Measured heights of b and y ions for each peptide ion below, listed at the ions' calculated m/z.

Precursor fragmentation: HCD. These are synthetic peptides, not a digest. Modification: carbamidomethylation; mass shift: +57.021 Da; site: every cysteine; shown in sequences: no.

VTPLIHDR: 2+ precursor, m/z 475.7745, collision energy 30
-----
175.119, 115 y1
201.123, 161 b2
270.648, 27 y4++
290.146, 34 y2
327.190, 49 y5++
375.716, 999 y6++
426.240, 94 y7++
427.205, 219 y3
540.289, 396 y4
653.373, 184 y5
750.426, 644 y6
851.473, 12 y7
-----

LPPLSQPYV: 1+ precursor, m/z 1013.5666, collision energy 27
-----
211.144, 82 b2
281.150, 44 y2
308.197, 136 b3
378.202, 127 y3
421.281, 97 b4
506.261, 68 y4
508.313, 65 b5
593.293, 20 y5
636.372, 999 b6
733.424, 39 b7
803.430, 161 y7
896.488, 88 b8
900.483, 330 y8
-----

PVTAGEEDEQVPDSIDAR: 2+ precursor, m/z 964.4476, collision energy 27
-----
175.119, 26 y1
197.128, 122 b2
246.156, 247 y2
298.176, 147 b3
361.183, 82 y3
369.213, 83 b4
426.235, 15 b5
474.267, 19 y4
555.277, 87 b6
561.299, 146 y5
676.326, 24 y6
684.320, 71 b7
773.379, 999 y7
799.347, 66 b8
866.387, 44 y16++
872.447, 165 y8
928.389, 55 b9
1000.506, 95 y9
1056.448, 119 b10
1129.548, 101 y10
1155.516, 208 b11
1244.575, 99 y11
1373.618, 94 y12
1502.661, 36 y13
1559.682, 119 y14
1630.719, 61 y15
1731.767, 58 y16
-----

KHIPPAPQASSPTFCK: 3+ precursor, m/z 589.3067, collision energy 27
-----
147.113, 46 y1
266.161, 51 b2
287.179, 19 b5++
307.143, 59 y2
322.698, 32 b6++
326.660, 73 y5++
370.176, 14 y6++
371.224, 69 b7++
379.245, 518 b3
435.253, 118 b8++
454.212, 32 y3
470.772, 120 b9++
476.298, 32 b4
513.240, 9 y9++
514.288, 50 b10++
555.260, 23 y4
557.804, 60 b11++
561.766, 539 y10++
573.351, 8 b5
597.285, 13 y11++
644.388, 334 b6
645.811, 31 y12++
652.312, 265 y5
694.337, 999 y13++
730.388, 10 b14++
739.344, 107 y6
750.879, 18 y14++
810.404, 10 b15++
826.376, 239 y7
869.499, 24 b8
897.413, 260 y8
940.536, 10 b9
1025.472, 51 y9
1027.568, 10 b10
1114.600, 9 b11
1122.525, 54 y10
1193.562, 10 y11
1290.615, 13 y12
-----

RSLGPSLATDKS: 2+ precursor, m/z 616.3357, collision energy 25
-----
234.145, 313 y2
349.172, 107 y3
356.211, 30 b7++
357.224, 50 b3
391.730, 64 b8++
414.246, 71 b4
442.253, 36 b9++
450.219, 124 y4
499.767, 29 b10++
511.299, 22 b5
521.257, 113 y5
563.814, 228 b11++
598.331, 186 b6
711.415, 340 b7
782.452, 490 b8
818.425, 21 y8
875.447, 31 y9
883.500, 409 b9
988.531, 14 y10
998.527, 999 b10
1075.563, 20 y11
-----

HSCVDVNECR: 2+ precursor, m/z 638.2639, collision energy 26
-----
175.119, 92 y1
225.098, 708 b2
335.150, 396 y2
385.129, 232 b3
484.197, 141 b4
569.734, 83 y9++
578.235, 179 y4
599.224, 362 b5
677.304, 463 y5
792.331, 409 y6
891.399, 403 y7
941.378, 227 b8
1051.430, 999 y8
1138.462, 799 y9
-----

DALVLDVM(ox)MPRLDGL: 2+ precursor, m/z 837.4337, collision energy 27
-----
187.071, 215 b2
189.123, 72 y2
300.155, 999 b3
399.224, 445 b4
512.308, 98 b5
627.335, 136 b6
670.388, 464 y6
744.402, 107 y13++
801.429, 249 y7
948.464, 239 y8
1047.533, 176 y9
1162.559, 566 y10
1275.644, 652 y11
1374.712, 165 y12
-----

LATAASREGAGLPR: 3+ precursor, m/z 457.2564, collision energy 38
-----
175.119, 230 y1
185.128, 246 b2
272.172, 193 y2
286.176, 30 b3
385.256, 11 y3
428.243, 30 y8++
442.277, 120 y4
471.759, 214 y9++
507.278, 702 y10++
513.314, 51 y5
542.797, 559 y11++
570.336, 272 y6
593.320, 999 y12++
628.839, 587 y13++
699.378, 240 y7
857.448, 9 b9
985.506, 69 b11
-----

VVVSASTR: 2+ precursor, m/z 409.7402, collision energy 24
-----
175.119, 12 y1
199.144, 461 b2
217.622, 1 y4++
261.138, 1 y5++
276.167, 5 y2
298.213, 33 b3
310.672, 49 y6++
360.206, 5 y7++
363.199, 33 y3
385.245, 6 b4
434.236, 93 y4
456.282, 1 b5
521.268, 422 y5
620.336, 999 y6
719.405, 61 y7
-----

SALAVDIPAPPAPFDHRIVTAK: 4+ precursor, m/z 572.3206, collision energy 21
-----
147.113, 19 y1
159.076, 122 b2
272.160, 165 b3
343.198, 207 b4
412.759, 198 y7++
442.266, 105 b5
483.605, 999 y13+++
507.284, 28 y14+++
539.635, 311 y15+++
557.293, 234 b6
592.333, 55 y10++
670.377, 285 b7
672.374, 70 y19+++
676.378, 322 y12++
724.904, 552 y13++
760.423, 79 y14++
767.430, 28 b8
808.949, 301 y15++
824.510, 31 y7
838.467, 106 b9
-----

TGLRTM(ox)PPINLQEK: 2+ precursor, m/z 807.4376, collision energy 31
-----
147.113, 811 y1
276.155, 581 y2
404.214, 283 y3
428.262, 83 b4
492.271, 106 b9++
517.298, 510 y4
529.309, 72 b5
549.292, 517 b10++
605.834, 605 b11++
631.341, 303 y5
669.864, 221 b12++
676.345, 999 b6
734.385, 193 b13++
773.397, 78 b7
841.478, 62 y7
938.531, 678 y8
983.534, 688 b9
1097.577, 590 b10
1210.661, 503 b11
1338.720, 359 b12
-----

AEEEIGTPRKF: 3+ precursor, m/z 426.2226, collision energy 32
-----
166.086, 195 y1
201.087, 269 b2
274.171, 49 y4++
294.181, 36 y2
324.695, 36 y5++
353.206, 62 y6++
409.748, 122 y7++
450.282, 22 y3
459.172, 15 b4
474.269, 37 y8++
538.790, 24 y9++
547.335, 596 y4
603.312, 17 y10++
648.383, 114 y5
705.404, 999 y6
818.488, 328 y7
947.531, 55 y8
-----